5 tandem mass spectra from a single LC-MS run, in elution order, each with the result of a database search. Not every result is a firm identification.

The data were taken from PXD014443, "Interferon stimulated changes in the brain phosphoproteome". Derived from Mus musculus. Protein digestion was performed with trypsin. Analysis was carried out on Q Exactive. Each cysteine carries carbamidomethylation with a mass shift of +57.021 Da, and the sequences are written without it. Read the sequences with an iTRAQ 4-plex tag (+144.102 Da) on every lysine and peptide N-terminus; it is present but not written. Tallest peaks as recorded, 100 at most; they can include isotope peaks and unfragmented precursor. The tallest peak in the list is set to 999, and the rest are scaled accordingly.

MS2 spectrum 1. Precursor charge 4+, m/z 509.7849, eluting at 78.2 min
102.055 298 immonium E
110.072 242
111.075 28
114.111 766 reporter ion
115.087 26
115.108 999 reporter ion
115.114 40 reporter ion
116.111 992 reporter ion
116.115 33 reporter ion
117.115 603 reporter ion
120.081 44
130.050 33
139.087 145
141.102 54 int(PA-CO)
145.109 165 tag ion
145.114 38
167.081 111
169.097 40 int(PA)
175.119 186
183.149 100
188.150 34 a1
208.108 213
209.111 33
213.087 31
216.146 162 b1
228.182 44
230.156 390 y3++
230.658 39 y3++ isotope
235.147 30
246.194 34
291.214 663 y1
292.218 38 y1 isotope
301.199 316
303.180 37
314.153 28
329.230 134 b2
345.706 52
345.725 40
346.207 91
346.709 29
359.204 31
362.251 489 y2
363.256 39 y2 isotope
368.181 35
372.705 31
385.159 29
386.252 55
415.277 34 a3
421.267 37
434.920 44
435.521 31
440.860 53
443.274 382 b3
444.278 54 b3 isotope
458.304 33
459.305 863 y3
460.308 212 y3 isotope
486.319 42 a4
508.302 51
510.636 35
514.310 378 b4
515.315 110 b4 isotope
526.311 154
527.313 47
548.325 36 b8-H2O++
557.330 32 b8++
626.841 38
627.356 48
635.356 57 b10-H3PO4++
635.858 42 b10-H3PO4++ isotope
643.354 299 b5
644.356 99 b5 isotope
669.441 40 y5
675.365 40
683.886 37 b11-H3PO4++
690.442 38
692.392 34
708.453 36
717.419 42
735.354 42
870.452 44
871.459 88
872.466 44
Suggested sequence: ALNAETPKSS(+79.97)PLPAK
Estimated confidence: 55%
Alternatives: ALNAET(+79.97)PKSSPLPAK (prob. 25%); ALNAETPKS(+79.97)SPLPAK (prob. 15%)
Same sequence; the site is what is uncertain.

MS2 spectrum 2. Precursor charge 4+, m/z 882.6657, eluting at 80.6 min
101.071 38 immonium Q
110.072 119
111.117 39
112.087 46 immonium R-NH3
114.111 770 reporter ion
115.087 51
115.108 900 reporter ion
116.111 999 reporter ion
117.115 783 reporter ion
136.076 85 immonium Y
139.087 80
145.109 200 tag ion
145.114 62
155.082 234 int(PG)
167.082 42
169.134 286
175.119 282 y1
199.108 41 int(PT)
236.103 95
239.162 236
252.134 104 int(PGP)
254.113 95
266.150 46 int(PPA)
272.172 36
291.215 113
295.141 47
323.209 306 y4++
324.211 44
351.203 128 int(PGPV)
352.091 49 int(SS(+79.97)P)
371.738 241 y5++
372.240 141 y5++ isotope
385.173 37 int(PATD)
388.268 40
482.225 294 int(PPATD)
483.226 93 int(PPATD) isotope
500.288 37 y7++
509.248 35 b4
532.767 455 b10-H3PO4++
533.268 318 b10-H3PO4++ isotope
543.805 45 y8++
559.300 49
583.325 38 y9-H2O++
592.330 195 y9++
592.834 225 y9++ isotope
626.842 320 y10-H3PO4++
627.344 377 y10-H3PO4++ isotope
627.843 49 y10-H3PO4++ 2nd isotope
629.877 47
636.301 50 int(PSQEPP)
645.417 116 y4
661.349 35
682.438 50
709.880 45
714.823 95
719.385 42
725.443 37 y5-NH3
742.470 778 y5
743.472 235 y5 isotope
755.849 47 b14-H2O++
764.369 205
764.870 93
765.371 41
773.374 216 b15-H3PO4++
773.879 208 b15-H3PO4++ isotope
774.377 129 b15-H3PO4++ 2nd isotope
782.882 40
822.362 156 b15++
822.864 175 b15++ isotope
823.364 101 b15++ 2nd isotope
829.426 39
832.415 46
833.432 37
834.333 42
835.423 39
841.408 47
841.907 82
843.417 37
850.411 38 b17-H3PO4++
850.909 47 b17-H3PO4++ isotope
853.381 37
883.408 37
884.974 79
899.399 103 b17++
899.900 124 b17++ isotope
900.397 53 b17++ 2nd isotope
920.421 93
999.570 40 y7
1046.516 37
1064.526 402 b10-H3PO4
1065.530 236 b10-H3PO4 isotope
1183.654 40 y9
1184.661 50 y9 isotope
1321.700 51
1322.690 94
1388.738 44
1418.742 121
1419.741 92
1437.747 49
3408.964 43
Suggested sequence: YGGSVGSRSS(+79.97)PPATDPGPVPSS(+79.97)PSQEPPTKR
Estimated confidence: 50%
Alternatives: YGGSVGS(+79.97)RSSPPATDPGPVPSS(+79.97)PSQEPPTKR (prob. 20%); YGGSVGSRS(+79.97)SPPATDPGPVPSS(+79.97)PSQEPPTKR (prob. 15%); something else (prob. 15%)
Same sequence; the site is what is uncertain.

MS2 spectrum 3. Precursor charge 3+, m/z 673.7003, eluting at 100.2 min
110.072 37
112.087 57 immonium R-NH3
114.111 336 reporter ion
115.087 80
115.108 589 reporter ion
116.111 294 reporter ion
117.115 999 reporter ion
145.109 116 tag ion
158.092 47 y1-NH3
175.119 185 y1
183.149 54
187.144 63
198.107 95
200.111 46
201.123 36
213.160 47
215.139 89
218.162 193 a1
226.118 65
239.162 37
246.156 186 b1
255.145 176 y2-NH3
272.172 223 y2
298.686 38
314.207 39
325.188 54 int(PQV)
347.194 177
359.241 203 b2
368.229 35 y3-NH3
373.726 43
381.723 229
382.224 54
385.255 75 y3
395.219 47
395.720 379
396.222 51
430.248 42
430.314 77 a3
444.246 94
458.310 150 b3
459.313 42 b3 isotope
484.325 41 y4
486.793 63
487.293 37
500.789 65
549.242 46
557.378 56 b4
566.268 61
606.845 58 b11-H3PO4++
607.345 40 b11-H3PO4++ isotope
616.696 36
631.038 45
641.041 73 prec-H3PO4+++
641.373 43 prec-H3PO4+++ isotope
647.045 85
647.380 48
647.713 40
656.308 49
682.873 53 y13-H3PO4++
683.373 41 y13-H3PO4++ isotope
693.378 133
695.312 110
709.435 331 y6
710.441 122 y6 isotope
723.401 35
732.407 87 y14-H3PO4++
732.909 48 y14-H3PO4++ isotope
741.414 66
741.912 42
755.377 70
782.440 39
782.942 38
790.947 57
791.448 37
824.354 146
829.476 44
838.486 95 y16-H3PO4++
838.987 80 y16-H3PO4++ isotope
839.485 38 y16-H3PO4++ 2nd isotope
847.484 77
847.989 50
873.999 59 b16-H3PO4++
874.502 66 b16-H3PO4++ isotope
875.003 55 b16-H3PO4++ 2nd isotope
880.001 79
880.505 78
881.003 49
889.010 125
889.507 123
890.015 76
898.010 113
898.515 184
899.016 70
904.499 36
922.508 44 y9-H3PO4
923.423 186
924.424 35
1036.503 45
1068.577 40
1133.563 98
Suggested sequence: TLVVTANRGSS(+79.97)PQVLPR
Estimated confidence: 60%
Alternatives: TLVVT(+79.97)ANRGSSPQVLPR (prob. 30%); TLVVTANRGS(+79.97)SPQVLPR (prob. 10%)
Same sequence; the site is what is uncertain.

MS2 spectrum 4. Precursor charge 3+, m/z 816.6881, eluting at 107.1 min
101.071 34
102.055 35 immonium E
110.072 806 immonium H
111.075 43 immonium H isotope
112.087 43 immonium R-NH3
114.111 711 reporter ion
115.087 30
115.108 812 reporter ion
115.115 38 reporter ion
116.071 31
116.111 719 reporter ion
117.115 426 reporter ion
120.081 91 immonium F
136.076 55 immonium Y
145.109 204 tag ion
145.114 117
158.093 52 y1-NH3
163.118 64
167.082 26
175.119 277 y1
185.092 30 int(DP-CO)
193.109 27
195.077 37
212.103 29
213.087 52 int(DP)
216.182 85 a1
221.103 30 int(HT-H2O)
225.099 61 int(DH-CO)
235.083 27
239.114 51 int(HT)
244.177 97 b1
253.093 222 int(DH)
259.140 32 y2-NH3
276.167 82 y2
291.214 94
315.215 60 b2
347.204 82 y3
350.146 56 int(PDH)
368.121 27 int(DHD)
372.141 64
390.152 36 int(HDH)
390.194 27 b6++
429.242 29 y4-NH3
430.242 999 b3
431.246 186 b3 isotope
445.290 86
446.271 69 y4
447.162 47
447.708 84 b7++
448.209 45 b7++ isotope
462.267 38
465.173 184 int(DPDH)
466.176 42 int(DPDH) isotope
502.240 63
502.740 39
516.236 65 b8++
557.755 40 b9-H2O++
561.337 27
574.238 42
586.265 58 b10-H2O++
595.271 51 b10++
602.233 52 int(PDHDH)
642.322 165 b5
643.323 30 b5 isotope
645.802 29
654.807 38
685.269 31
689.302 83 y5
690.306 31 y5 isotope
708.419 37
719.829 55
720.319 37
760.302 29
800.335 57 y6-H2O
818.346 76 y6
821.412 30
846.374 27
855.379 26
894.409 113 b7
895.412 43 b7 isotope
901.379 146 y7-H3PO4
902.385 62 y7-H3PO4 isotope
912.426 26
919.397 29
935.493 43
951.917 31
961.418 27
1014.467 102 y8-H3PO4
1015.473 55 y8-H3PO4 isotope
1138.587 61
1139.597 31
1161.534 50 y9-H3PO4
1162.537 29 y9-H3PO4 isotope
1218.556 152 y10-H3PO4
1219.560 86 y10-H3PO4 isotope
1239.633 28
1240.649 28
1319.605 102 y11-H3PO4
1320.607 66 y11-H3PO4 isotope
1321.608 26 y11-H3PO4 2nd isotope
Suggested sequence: VADPDHDHTGFLT(+79.97)EY(+79.97)VATR
Estimated confidence: 70%
Alternatives: VADPDHDHT(+79.97)GFLTEY(+79.97)VATR (prob. 25%)
Same sequence; the site is what is uncertain.

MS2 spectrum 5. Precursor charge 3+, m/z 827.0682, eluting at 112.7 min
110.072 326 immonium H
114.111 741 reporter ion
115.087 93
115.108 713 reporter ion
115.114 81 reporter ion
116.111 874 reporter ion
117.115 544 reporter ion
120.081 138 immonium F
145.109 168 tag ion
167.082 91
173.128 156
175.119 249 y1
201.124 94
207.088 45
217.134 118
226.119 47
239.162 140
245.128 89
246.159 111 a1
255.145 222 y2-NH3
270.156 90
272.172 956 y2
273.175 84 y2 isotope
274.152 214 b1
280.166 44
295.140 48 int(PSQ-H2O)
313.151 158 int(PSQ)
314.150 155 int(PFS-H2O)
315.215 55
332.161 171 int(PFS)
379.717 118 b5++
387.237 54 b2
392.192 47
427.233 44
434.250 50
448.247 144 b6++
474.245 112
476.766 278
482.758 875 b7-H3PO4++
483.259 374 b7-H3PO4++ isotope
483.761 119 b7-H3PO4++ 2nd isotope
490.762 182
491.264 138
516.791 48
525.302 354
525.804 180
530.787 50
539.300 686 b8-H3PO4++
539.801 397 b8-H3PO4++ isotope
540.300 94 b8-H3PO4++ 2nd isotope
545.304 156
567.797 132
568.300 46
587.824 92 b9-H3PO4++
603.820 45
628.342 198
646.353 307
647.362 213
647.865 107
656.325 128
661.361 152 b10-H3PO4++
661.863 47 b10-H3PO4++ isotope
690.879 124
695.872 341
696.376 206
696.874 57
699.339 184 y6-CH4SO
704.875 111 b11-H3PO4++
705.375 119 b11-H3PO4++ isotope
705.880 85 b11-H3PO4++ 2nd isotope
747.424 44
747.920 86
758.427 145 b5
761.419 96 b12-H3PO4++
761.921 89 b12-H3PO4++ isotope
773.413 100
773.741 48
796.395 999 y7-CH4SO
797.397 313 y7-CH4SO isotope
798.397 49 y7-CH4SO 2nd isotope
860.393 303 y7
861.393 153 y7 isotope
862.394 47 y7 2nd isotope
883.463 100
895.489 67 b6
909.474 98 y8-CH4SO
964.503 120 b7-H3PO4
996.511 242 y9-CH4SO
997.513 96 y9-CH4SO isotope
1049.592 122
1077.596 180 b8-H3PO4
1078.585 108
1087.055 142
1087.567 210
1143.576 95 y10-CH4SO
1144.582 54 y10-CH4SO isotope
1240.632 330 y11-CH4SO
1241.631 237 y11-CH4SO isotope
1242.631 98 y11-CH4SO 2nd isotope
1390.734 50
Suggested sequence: ELTNRHS(+79.97)LPFSLPSQM(+15.99)EPR
Estimated confidence: 99%
Modified residues: phosphorylation on S7 and oxidation on M16
Bond coverage: 7 of 18